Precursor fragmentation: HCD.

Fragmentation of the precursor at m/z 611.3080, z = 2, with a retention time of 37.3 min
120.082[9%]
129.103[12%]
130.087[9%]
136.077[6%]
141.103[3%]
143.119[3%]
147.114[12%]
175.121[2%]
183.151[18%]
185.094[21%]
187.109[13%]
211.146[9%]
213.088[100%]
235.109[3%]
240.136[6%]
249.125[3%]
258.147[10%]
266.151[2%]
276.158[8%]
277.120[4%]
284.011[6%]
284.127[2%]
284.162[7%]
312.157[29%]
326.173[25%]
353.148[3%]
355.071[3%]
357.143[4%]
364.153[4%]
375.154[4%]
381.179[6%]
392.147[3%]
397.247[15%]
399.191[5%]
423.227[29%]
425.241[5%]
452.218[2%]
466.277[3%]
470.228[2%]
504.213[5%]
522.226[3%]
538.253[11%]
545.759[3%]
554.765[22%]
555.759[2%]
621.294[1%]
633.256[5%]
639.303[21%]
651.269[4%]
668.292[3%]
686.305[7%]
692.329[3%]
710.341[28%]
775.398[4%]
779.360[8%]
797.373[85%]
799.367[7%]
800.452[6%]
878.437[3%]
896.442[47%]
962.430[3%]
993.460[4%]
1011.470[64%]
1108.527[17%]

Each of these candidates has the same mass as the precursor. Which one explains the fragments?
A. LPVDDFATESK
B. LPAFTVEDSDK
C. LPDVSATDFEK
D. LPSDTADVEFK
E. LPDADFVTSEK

LPDVSATDFEK, choice C. Matched b and y ion counts: 8 for A, 5 for B, 15 for C, 6 for D and 8 for E.

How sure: 99%
Peak labels:
147.114 → y1 +K
276.158 → y2 +E
423.227 → y3 +F
538.253 → y4 +D
639.303 → y5 +T
710.341 → y6 +A
797.373 → y7 +S
399.191 → y7++
896.442 → y8 +V
1011.470 → y9 +D
1108.527 → y10 +P
554.765 → y10++
211.146 → b2 +LP
326.173 → b3 +D
425.241 → b4 +V
129.103 → y1-H2O
130.087 → y1-NH3
258.147 → y2-H2O
621.294 → y5-H2O
692.329 → y6-H2O
779.360 → y7-H2O
878.437 → y8-H2O
993.460 → y9-H2O
545.759 → y10-H2O++
183.151 → a2
397.247 → a4
185.094 → PD-CO internal
187.109 → VS internal
213.088 → PD internal
249.125 → FE-CO internal
277.120 → FE internal
312.157 → PDV internal
364.153 → TDF internal
375.154 → SATD internal
392.147 → DFE internal
470.228 → PDVSA internal
120.082 → F immonium